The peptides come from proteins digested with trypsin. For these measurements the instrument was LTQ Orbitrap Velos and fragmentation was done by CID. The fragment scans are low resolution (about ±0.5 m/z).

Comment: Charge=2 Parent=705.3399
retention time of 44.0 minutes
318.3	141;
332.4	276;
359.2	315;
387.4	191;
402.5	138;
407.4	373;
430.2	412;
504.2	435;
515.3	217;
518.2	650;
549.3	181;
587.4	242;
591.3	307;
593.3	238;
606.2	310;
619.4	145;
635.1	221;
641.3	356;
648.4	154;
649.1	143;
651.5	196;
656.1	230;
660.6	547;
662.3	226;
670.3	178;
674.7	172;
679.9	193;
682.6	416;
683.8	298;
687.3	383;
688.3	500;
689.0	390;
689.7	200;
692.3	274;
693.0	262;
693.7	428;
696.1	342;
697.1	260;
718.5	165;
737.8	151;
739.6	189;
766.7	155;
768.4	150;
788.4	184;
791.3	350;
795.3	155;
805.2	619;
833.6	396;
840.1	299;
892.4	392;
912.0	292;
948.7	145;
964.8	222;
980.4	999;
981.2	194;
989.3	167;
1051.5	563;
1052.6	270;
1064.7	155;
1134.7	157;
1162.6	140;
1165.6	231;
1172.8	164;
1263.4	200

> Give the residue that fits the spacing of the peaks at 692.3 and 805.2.
The difference is 112.9, which corresponds to leucine or isoleucine (L/I), residue mass 113.1.

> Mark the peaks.
mz,ion
359.2,b3
430.2,b4
518.2,y4
549.3,a5
648.4,y11++
692.3,b6
696.1,parent-H2O++
718.5,y6
788.4,b7-NH3
805.2,b7
892.4,b8
980.4,y8
1051.5,y9
1052.6,y9 13C
1263.4,b11

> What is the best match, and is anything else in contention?
NMLAFDLSNQEK, probability 99%

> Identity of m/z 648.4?
Peak at m/z 648.4, assigned y11++: the last 11 residues (MLAFDLSNQEK), charge 2+.

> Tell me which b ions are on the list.
b3, b4, b6, b7, b8 and b11.

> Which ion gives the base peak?
Ion y8 is the peak at m/z 980.4: the last 8 residues (FDLSNQEK), charge 1+.